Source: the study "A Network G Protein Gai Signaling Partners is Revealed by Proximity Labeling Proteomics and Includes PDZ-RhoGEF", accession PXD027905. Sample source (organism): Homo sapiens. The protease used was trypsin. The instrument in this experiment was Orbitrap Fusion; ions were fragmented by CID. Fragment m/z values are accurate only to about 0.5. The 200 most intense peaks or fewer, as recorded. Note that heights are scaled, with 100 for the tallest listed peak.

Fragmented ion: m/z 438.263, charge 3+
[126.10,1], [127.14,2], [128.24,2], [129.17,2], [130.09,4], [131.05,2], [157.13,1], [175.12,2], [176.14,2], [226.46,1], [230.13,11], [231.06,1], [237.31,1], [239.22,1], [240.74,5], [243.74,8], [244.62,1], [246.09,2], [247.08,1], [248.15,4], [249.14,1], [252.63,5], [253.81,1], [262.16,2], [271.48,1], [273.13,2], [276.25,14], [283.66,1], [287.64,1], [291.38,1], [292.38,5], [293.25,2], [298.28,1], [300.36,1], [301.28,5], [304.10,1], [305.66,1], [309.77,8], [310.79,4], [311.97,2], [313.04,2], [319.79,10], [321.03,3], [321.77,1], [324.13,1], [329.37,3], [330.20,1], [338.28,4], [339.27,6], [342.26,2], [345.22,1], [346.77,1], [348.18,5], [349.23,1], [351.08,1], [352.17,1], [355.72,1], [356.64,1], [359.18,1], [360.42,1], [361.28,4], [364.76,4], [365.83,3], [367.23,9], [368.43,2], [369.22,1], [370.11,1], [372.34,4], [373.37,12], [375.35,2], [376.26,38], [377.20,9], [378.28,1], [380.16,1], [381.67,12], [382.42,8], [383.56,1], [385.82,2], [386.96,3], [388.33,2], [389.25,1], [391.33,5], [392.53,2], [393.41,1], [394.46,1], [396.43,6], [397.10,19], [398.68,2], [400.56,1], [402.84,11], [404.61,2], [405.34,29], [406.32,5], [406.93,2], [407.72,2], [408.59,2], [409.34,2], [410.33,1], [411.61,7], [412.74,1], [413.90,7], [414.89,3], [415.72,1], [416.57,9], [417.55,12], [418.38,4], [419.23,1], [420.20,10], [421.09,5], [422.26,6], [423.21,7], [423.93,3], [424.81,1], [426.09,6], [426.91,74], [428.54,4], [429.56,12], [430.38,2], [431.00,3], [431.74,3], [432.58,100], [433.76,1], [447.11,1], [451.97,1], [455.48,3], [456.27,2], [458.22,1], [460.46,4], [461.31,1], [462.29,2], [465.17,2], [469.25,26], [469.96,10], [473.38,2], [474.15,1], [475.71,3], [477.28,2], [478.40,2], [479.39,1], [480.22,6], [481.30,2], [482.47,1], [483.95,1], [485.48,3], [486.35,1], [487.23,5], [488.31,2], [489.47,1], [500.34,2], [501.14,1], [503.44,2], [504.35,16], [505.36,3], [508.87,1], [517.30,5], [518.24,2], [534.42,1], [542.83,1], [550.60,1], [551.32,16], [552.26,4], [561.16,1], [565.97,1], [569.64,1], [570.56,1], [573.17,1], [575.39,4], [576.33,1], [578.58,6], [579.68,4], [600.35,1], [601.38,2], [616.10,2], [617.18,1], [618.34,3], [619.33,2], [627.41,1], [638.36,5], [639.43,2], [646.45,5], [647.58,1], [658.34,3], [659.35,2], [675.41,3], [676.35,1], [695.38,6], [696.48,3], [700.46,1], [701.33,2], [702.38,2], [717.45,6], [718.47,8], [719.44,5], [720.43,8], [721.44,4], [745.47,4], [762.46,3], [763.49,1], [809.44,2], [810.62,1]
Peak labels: y1 +K(+229.16) at 376.26 | y2 +Q at 504.35 | y3 +N at 618.34 | y4 +G at 675.41 | y5 +S at 762.46 | y5++ at 381.67 | y6++ +A at 417.55 | b1 +(+229.16)-H at 367.23 | b2 +I at 480.22 | b3 +A at 551.32 | b3++ at 276.25 | b4 +S at 638.36 | b4++ at 319.79 | b5 +G at 695.38 | b6++ +N at 405.34 | b7++ +Q at 469.25 | parent-H2O+++ at 432.58 | b1 13C at 368.43 | y1 13C at 377.20 | b2 13C at 481.30 | y2 13C at 505.36 | b3 13C at 552.26 | y3 13C at 619.33 | b4 13C at 639.43 | y4 13C at 676.35 | b5 13C at 696.48 | y5 13C at 763.49
Sequences that fit:
1. (+229.16)-HIASGNQK(+229.16) - secure
Theoretical neutral mass: 1311.7665 Da | Backbone bonds with an ion: 7 of 7 | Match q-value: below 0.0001 | Source protein: Ankyrin repeat domain-containing protein 27 (ANKRD27, Q96NW4) | Residues: 404-411 | Species: Homo sapiens | Precursor neutral mass: 1311.767 Da | Residues the ladder does not order: none